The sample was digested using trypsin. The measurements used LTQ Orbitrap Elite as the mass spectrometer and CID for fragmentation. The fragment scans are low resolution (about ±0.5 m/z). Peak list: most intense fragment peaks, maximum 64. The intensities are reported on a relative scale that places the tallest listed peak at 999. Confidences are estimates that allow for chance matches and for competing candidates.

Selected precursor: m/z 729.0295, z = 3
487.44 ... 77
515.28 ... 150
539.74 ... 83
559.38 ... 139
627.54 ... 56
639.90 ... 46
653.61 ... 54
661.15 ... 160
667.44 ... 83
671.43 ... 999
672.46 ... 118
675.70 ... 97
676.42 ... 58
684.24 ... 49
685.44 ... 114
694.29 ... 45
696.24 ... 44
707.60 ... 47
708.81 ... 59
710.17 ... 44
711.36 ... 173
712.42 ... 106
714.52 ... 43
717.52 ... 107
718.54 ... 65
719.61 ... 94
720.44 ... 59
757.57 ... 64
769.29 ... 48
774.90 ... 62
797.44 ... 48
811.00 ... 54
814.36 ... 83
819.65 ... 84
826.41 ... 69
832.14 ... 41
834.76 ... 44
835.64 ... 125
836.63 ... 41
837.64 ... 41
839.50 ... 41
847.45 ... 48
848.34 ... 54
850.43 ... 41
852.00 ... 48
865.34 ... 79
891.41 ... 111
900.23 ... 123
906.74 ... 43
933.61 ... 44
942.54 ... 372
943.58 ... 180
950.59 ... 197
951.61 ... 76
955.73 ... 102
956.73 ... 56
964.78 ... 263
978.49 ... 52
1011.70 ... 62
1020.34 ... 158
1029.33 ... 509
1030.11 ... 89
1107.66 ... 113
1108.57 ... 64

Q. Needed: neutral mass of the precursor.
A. Evaluating 3 × (m/z − 1.00728) gives 2184.067 Da.

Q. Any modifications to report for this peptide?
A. No, none to report.

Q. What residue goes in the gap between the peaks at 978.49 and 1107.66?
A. The spacing of 129.17 matches glutamate (E), whose residue mass is 129.04.

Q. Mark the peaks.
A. 559.38 = y5, 672.46 = y6 +L, 835.64 = y7 +Y, 950.59 = y8 +D, 539.74 = y9++ +K, 661.15 = y11++ +LE, 900.23 = y15++, 964.78 = y16++ +E, 1029.33 = y17++ +E, 865.34 = b7, 978.49 = b8 +L, 1107.66 = b9 +E, 757.57 = b12++ +KDY, 814.36 = b13++ +L, 847.45 = b7-H2O, 1020.34 = b17++ or y17-H2O++, 836.63 = y7 isotope, 951.61 = y8 isotope, 1108.57 = b9 isotope

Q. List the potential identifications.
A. KEEFSEDLEKDYLGQVQK
Confidence: near certain
Next best: none found